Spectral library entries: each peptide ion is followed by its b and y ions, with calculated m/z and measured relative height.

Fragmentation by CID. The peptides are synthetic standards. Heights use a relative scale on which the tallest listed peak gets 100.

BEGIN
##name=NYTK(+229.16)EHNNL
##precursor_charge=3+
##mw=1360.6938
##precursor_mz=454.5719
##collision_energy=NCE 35
278.114 ... 20 [b2]
360.188 ... 5 [y3]
368.713 ... 2 [b4++]
379.161 ... 2 [b3]
492.277 ... 18 [y6++]
497.247 ... 2 [y4]
501.764 ... 5 [b6++]
542.801 ... 96 [y7++]
558.785 ... 12 [b7++]
615.807 ... 100 [b8++]
624.333 ... 16 [y8++]
626.289 ... 5 [y5]
END

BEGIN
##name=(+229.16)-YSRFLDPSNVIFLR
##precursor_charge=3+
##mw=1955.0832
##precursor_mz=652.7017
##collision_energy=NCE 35
318.687 ... 1 [b3++]
435.271 ... 2 [y3]
448.763 ... 1 [b5++]
506.277 ... 100 [b6++]
548.355 ... 1 [y4]
704.875 ... 2 [b10++]
761.467 ... 4 [y6]
834.951 ... 2 [b12++]
891.493 ... 2 [b13++]
945.552 ... 46 [y8]
END

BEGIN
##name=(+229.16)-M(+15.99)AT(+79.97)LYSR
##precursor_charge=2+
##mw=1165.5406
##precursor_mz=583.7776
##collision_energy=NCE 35
175.119 ... 4 [y1]
262.151 ... 15 [y2]
377.206 ... 4 [b1]
425.214 ... 21 [y3]
448.243 ... 4 [b2]
538.298 ... 100 [y4]
629.257 ... 4 [b3]
742.341 ... 3 [b4]
790.349 ... 3 [y6]
905.404 ... 18 [b5]
992.436 ... 2 [b6]
END

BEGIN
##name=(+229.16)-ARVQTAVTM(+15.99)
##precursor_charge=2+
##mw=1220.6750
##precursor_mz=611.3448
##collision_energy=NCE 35
267.101 ... 20 [y2]
428.764 ... 40 [b6++]
478.298 ... 70 [b7++]
528.822 ... 100 [b8++]
538.254 ... 30 [y5]
856.520 ... 10 [b6]
955.589 ... 50 [b7]
1056.636 ... 10 [b8]
END